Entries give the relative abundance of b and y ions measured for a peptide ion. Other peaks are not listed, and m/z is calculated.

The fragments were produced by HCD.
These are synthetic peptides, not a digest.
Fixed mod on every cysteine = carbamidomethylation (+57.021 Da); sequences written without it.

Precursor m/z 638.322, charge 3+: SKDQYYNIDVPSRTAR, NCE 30
175.119 Th, 4.0 = y1+
216.134 Th, 23.0 = b2+
331.161 Th, 11.0 = b3+
344.198 Th, 5.0 = y6++
393.733 Th, 86.0 = y7++
451.246 Th, 3.0 = y8++
459.220 Th, 4.0 = b4+
507.788 Th, 3.0 = y9++
564.254 Th, 1.0 = b9++
564.810 Th, 13.0 = y10++
622.283 Th, 5.0 = b5+
646.341 Th, 38.0 = y11++
687.390 Th, 3.0 = y6+
727.873 Th, 40.0 = y12++
783.881 Th, 9.0 = b13++
785.346 Th, 2.0 = b6+
786.458 Th, 6.0 = y7+
791.902 Th, 35.0 = y13++
849.416 Th, 100.0 = y14++
1012.473 Th, 2.0 = b8+
1127.500 Th, 9.0 = b9+

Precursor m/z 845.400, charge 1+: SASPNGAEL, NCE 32
159.076 Th, 5.0 = b2+
246.108 Th, 6.0 = b3+
261.145 Th, 4.0 = y2+
332.182 Th, 1.0 = y3+
343.161 Th, 1.0 = b4+
389.203 Th, 2.0 = y4+
457.204 Th, 3.0 = b5+
503.246 Th, 3.0 = y5+
514.226 Th, 7.0 = b6+
585.263 Th, 8.0 = b7+
600.299 Th, 100.0 = y6+
687.331 Th, 20.0 = y7+
714.305 Th, 6.0 = b8+

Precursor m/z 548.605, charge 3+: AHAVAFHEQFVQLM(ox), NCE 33
166.053 Th, 100.0 = y1+
209.103 Th, 63.0 = b2+
279.137 Th, 35.0 = y2+
280.140 Th, 28.0 = b3+
367.690 Th, 5.0 = b7++
379.209 Th, 7.0 = b4+
407.196 Th, 1.0 = y3+
432.212 Th, 9.0 = b8++
450.246 Th, 6.0 = b5+
496.241 Th, 52.0 = b9++
569.775 Th, 55.0 = b10++
597.314 Th, 6.0 = b6+
619.309 Th, 14.0 = b11++
683.339 Th, 5.0 = b12++
734.373 Th, 3.0 = b7+
863.416 Th, 4.0 = b8+
991.474 Th, 4.0 = b9+
1138.543 Th, 5.0 = b10+
1237.611 Th, 5.0 = b11+

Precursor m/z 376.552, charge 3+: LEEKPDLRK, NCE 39
147.113 Th, 3.0 = y1+
208.653 Th, 2.0 = y3++
243.134 Th, 2.0 = b2+
303.214 Th, 5.0 = y2+
314.692 Th, 9.0 = y5++
378.740 Th, 3.0 = y6++
416.298 Th, 100.0 = y3+
531.325 Th, 11.0 = y4+
628.378 Th, 60.0 = y5+
756.473 Th, 4.0 = y6+

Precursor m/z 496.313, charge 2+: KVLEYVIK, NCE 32
147.113 Th, 37.7 = y1+
228.171 Th, 9.1 = b2+
260.197 Th, 29.9 = y2+
341.255 Th, 3.9 = b3+
359.265 Th, 11.7 = y3+
470.297 Th, 3.9 = b4+
522.329 Th, 19.5 = y4+
633.361 Th, 16.9 = b5+
651.371 Th, 18.2 = y5+
732.429 Th, 24.7 = b6+
764.455 Th, 100.0 = y6+
845.513 Th, 6.5 = b7+
863.524 Th, 55.8 = y7+

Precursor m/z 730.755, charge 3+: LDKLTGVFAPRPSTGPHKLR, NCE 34
175.119 Th, 15.0 = y1+
229.118 Th, 3.0 = b2+
288.203 Th, 2.0 = y2+
357.213 Th, 6.0 = b3+
470.297 Th, 14.0 = b4+
496.785 Th, 1.0 = y9++
571.345 Th, 3.0 = b5+
623.362 Th, 8.0 = y11++
658.881 Th, 8.0 = y12++
707.431 Th, 1.0 = y6+
732.415 Th, 19.0 = y13++
781.949 Th, 8.0 = y14++
810.460 Th, 46.0 = y15++
860.984 Th, 100.0 = y16++
895.511 Th, 3.0 = y8+
917.526 Th, 51.0 = y17++
981.573 Th, 6.0 = y18++
992.564 Th, 9.0 = y9+
1039.087 Th, 4.0 = y19++

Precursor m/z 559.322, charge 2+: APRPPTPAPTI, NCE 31
132.102 Th, 2.0 = y1+
169.097 Th, 3.0 = b2+
233.150 Th, 12.0 = y2+
310.679 Th, 2.0 = b6++
325.198 Th, 6.0 = b3+
330.202 Th, 55.0 = y3+
359.206 Th, 5.0 = b7++
394.724 Th, 8.0 = b8++
401.239 Th, 2.0 = y4+
443.251 Th, 6.0 = b9++
493.775 Th, 3.0 = b10++
498.292 Th, 4.0 = y5+
620.352 Th, 21.0 = b6+
717.404 Th, 6.0 = b7+
788.441 Th, 100.0 = b8+
793.445 Th, 2.0 = y8+
949.547 Th, 2.0 = y9+
986.542 Th, 3.0 = b10+

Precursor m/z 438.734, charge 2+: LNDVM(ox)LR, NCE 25
175.119 Th, 7.0 = y1+
228.134 Th, 28.0 = b2+
267.657 Th, 1.0 = y4++
288.203 Th, 9.0 = y2+
343.161 Th, 13.0 = b3+
382.192 Th, 5.0 = y6++
435.238 Th, 41.0 = y3+
534.307 Th, 27.0 = y4+
649.334 Th, 100.0 = y5+
763.377 Th, 78.0 = y6+

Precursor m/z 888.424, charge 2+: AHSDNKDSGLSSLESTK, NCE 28
147.113 Th, 4.0 = y1+
209.103 Th, 76.0 = b2+
248.160 Th, 14.0 = y2+
296.135 Th, 21.0 = b3+
335.193 Th, 44.0 = y3+
411.162 Th, 31.0 = b4+
464.235 Th, 15.0 = y4+
525.205 Th, 13.0 = b5+
577.319 Th, 7.0 = y5+
653.300 Th, 18.0 = b6+
664.351 Th, 7.0 = y6+
721.331 Th, 7.0 = b14++
751.383 Th, 24.0 = y7+
768.327 Th, 24.0 = b7+
784.376 Th, 100.0 = y15++
815.371 Th, 7.0 = b16++
852.905 Th, 33.0 = y16++
855.359 Th, 4.0 = b8+
921.489 Th, 15.0 = y9+
1008.521 Th, 37.0 = y10+
1025.465 Th, 21.0 = b10+
1112.497 Th, 5.0 = b11+
1123.548 Th, 34.0 = y11+
1199.529 Th, 6.0 = b12+
1251.643 Th, 13.0 = y12+
1312.613 Th, 5.0 = b13+
1365.686 Th, 18.0 = y13+
1441.655 Th, 17.0 = b14+
1480.713 Th, 11.0 = y14+
1567.745 Th, 25.0 = y15+

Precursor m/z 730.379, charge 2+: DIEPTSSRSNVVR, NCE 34
175.119 Th, 50.0 = y1+
229.118 Th, 20.0 = b2+
551.802 Th, 95.0 = y10++
574.331 Th, 5.0 = y5+
616.323 Th, 5.0 = y11++
672.865 Th, 100.0 = y12++

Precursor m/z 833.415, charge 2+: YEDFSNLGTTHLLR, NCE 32
175.119 Th, 30.0 = y1+
288.203 Th, 17.0 = y2+
293.113 Th, 34.0 = b2+
399.235 Th, 1.0 = y7++
401.287 Th, 13.0 = y3+
408.140 Th, 57.0 = b3+
455.777 Th, 3.0 = y8++
512.799 Th, 2.0 = y9++
538.346 Th, 15.0 = y4+
555.209 Th, 3.0 = b4+
556.315 Th, 5.0 = y10++
629.849 Th, 6.0 = y11++
639.394 Th, 16.0 = y5+
642.241 Th, 3.0 = b5+
687.362 Th, 7.0 = y12++
740.441 Th, 15.0 = y6+
751.884 Th, 2.0 = y13++
756.284 Th, 2.0 = b6+
797.463 Th, 100.0 = y7+
869.368 Th, 4.0 = b7+
910.547 Th, 32.0 = y8+
1024.590 Th, 27.0 = y9+
1111.622 Th, 39.0 = y10+
1258.690 Th, 10.0 = y11+
1373.717 Th, 16.0 = y12+
1491.711 Th, 1.0 = b13+
1502.760 Th, 1.0 = y13+

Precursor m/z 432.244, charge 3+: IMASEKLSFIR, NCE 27
175.119 Th, 7.0 = y1+
218.139 Th, 4.0 = y3++
245.132 Th, 8.0 = b2+
288.203 Th, 5.0 = y2+
382.245 Th, 7.0 = y6++
435.271 Th, 5.0 = y3+
446.766 Th, 4.0 = y7++
490.282 Th, 25.0 = y8++
522.303 Th, 25.0 = y4+
525.801 Th, 100.0 = y9++
591.321 Th, 77.0 = y10++
635.388 Th, 25.0 = y5+
763.482 Th, 10.0 = y6+
892.525 Th, 4.0 = y7+
979.557 Th, 5.0 = y8+
1050.594 Th, 1.0 = y9+

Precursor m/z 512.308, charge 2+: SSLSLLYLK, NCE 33
147.113 Th, 15.0 = y1+
175.071 Th, 27.0 = b2+
260.197 Th, 22.0 = y2+
288.155 Th, 5.0 = b3+
375.187 Th, 4.0 = b4+
423.260 Th, 33.0 = y3+
425.276 Th, 1.0 = y7++
536.344 Th, 27.0 = y4+
649.428 Th, 27.0 = y5+
736.460 Th, 100.0 = y6+
849.544 Th, 45.0 = y7+
936.576 Th, 7.0 = y8+

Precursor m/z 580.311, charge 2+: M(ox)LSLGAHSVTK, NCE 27
147.113 Th, 6.8 = y1+
248.160 Th, 15.9 = y2+
261.127 Th, 50.0 = b2+
348.159 Th, 15.9 = b3+
434.261 Th, 9.1 = y4+
450.251 Th, 11.4 = y9++
506.793 Th, 2.3 = y10++
571.320 Th, 29.5 = y5+
642.357 Th, 11.4 = y6+
699.378 Th, 56.8 = y7+
726.360 Th, 4.5 = b7+
812.462 Th, 34.1 = y8+
899.495 Th, 100.0 = y9+
912.461 Th, 4.5 = b9+
1012.579 Th, 9.1 = y10+
1013.508 Th, 4.5 = b10+